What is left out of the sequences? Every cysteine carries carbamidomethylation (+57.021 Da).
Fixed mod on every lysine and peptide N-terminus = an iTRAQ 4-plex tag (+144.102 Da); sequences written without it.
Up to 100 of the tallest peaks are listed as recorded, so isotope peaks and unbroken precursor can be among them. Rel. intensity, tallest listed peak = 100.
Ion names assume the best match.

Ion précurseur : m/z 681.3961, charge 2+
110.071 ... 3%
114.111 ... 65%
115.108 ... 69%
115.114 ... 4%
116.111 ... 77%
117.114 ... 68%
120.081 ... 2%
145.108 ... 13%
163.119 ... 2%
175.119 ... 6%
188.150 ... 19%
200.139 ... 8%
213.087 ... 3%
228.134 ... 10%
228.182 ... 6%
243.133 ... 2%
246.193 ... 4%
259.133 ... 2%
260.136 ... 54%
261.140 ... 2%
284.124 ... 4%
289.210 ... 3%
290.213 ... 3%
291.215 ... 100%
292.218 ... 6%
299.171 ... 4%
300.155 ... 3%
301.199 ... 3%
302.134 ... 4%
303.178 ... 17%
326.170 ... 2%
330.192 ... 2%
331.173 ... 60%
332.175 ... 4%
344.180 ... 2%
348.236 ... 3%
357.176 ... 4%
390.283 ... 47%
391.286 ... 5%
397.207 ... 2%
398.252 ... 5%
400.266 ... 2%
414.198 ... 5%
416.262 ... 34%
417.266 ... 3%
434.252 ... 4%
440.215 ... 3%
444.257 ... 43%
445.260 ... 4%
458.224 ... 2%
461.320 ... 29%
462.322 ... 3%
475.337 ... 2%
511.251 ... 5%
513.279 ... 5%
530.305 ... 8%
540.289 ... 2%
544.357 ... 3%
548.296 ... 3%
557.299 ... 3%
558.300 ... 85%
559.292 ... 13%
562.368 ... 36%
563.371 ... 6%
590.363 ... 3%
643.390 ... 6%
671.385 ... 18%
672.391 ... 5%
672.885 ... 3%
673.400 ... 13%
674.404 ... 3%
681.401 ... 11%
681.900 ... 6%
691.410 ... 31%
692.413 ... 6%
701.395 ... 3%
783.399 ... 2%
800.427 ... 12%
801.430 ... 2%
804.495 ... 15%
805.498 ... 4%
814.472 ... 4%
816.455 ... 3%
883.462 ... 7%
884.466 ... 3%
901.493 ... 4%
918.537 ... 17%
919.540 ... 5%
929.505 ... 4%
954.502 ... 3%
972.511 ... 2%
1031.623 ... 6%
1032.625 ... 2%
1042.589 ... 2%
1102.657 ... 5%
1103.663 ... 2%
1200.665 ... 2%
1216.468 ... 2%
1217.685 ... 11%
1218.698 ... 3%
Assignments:
291.215: y(1)
558.300: b(4)
116.111: reporter ion
115.108: reporter ion
117.114: reporter ion
114.111: reporter ion
331.173: b(2)
260.136: b(1)
390.283: y(2)
444.257: b(3)
562.368: y(4)
416.262: a(3)
691.410: y(5)
461.320: y(3)
671.385: b(5)
303.178: a(2)
918.537: y(7)
804.495: y(6)
673.400: y(5)-18
145.108: tag ion
800.427: b(6)
681.401: precursor(2+)
228.134: int LN
530.305: a(4)
200.139: int LN-28
883.462: b(7)-18
681.900: precursor(2+) M+1
563.371: y(4) M+1
643.390: a(5)
292.218: y(1) M+1
1031.623: y(8)
692.413: y(5) M+1
391.286: y(2) M+1
672.391: b(5) M+1
919.540: y(7) M+1
1102.657: y(9)
284.124: int ETA-18
332.175: b(2) M+1
357.176: int NIE
445.260: b(3) M+1
302.134: int ETA
805.498: y(6) M+1
299.171: int ALN
115.114: reporter ion
544.357: y(4)-18
954.502: b(8)-18
417.266: a(3) M+1
884.466: b(7)-18 M+1
462.322: y(3) M+1
674.404: y(5)-18 M+1
458.224: int NIET
540.289: b(4)-18
783.399: b(6)-17
326.170: int IET-18
801.430: b(6) M+1
243.133: int IE
261.140: b(1) M+1
1103.663: y(9) M+1
344.180: int IET
1032.625: y(8) M+1
972.511: b(8)
Candidates:
  DALNIETAVK | 99%
Calculated mass: 1360.7806 Da; Intensity explained: 87%; Bonds covered: 9 of 9; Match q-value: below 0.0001; Protein: Annexin A2 (Anxa2, P07356); Protein positions: 38-47; Observed mass: 1360.778 Da

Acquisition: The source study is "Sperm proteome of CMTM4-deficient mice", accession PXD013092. The sample was prepared from Mus musculus. Recorded for this sample: material: sperm; itraq mix: Cmtm4 knockout and wild type. The peptides come from proteins digested with trypsin. Instrument: Q Exactive.